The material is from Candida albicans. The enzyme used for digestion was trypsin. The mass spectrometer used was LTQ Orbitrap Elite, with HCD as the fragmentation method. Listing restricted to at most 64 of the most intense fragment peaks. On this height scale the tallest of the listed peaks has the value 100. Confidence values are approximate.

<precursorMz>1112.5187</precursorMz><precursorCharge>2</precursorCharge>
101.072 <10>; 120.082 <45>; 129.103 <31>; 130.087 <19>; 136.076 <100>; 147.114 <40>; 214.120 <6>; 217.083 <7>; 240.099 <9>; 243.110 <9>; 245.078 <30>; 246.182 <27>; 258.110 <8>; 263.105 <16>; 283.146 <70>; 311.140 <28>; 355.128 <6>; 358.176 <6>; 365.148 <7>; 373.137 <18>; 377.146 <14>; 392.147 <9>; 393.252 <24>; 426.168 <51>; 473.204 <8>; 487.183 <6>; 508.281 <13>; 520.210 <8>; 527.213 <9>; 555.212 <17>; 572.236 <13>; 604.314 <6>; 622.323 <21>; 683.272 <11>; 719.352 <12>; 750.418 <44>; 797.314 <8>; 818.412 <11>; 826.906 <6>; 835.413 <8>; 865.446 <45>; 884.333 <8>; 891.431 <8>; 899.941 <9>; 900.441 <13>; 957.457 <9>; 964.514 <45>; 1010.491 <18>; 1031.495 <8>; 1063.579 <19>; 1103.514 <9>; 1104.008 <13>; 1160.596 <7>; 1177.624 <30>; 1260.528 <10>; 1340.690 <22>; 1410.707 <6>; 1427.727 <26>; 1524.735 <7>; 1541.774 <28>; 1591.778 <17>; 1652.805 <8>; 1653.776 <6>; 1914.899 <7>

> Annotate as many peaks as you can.
ion	m/z
y1	147.114
y2	246.182
y3	393.252
y4	508.281
y5	622.323
y6	750.418
y7	865.446
y8	964.514
y9	1063.579
y10	1177.624
y11	1340.690
y12	1427.727
y13	1541.774
y14^2	835.413
y15^2	899.941
y16^2	957.457
b2	311.140
b3	426.168
b4	555.212
b5	683.272
b6	797.314
b10	1260.528
y1-18	129.103
y1-17	130.087
y5-18	604.314
y10-17	1160.596
y12-17	1410.707
y13-17	1524.735
y14-17	1652.805
y14-17^2	826.906
y15-17^2	891.431
a2	283.146
a4	527.213
p-18^2	1103.514
p-17^2	1104.008
internal-NV	214.120
internal-DE-28	217.083
internal-EQ-18	240.099
internal-QN	243.110
internal-DE	245.078
internal-EQ	258.110
internal-FD	263.105
internal-DEQ-18	355.128
internal-DKN	358.176
internal-NSY	365.148
internal-DEQ	373.137
internal-NDF	377.146
internal-FDE	392.147
internal-DKND	473.204
internal-DEQN	487.183
internal-FDEQ	520.210
imm Q	101.072
imm F	120.082
imm Y	136.076
y15^2 isotope	900.441

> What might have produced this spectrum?
YFDEQNSYNVVDKNDFVK
P(correct): 0.99
Next best: none

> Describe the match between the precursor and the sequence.
Theoretical m/z = 1112.5133, thus error = +4.9 ppm.

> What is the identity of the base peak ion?
What appears at m/z 136.076 is imm Y, namely the immonium ion of tyrosine.

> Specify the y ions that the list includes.
y1, y2, y3, y4, y5, y6, y7, y8, y9, y10, y11, y12, y13, y14, y15 and y16.

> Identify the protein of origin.
Complex 1 LYR protein domain-containing protein (CAALFM_C100700WA, Q5ABD5), residues 98 to 115.